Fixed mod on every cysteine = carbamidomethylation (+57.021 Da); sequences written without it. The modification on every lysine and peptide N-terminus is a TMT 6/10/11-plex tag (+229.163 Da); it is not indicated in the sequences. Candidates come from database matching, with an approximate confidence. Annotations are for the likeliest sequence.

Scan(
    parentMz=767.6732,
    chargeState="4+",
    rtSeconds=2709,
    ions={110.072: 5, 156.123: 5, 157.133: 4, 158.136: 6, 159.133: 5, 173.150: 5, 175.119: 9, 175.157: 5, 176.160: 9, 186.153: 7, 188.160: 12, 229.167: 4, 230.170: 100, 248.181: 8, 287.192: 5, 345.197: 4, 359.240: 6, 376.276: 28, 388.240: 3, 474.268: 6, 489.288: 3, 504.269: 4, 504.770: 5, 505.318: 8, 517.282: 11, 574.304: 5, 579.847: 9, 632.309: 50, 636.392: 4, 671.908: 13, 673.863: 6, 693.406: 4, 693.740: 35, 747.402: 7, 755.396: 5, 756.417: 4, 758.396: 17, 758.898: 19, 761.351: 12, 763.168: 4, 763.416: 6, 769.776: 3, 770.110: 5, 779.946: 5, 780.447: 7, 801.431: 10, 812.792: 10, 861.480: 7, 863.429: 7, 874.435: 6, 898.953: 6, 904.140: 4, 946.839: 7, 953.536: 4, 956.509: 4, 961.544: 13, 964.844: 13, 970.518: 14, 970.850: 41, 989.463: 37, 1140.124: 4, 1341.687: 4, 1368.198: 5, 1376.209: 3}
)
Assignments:
intact tag: 230.170
b4: 632.309
b7: 989.463
y12 3+: 693.740
y1: 376.276
y8 2+: 671.908
b5: 761.351
b3: 517.282
y5: 801.431
y15 3+: 812.792
y6 2+: 579.847
y2: 505.318
y10 2+ isotope: 780.447
b11 2+: 863.429
y11 2+: 861.480
precursor-NH3 4+: 763.416
b8 2+: 673.863
b12 2+: 898.953
b6: 874.435
y10 2+: 779.946
b1: 287.192
y14 3+ isotope: 770.110
b9 2+: 755.396
y7 2+: 636.392
precursor-H2O 4+: 763.168
b14 3+: 756.417
a3: 489.288
y14 3+: 769.776
b2: 388.240
Ranked matches:
1. GTEDELDKYSEALKD(-h2o)AQEK (85%)
Modifications: dehydration on D15
Formula: C123[13C]16H223N27[15N]4O45
Precursor mass error: +3.4 ppm
Explained intensity: 60%
Order not shown by the fragments: S10-E11, D15-Q17

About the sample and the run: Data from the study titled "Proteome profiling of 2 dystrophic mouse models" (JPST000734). The sample derives from Mus musculus. Sample conditions: strain: C57BL/6 background; material: tibialis anterior muscle; health: mixed: healthy and Duchenne muscular dystrophy models; time: 16 weeks of age; multiplexed genotypes: wild type, mdx, mdx52 (3 mice each); fraction: IEF fraction 31. Digestion: trypsin. The mass spectrometer used was Q Exactive, with HCD as the fragmentation method.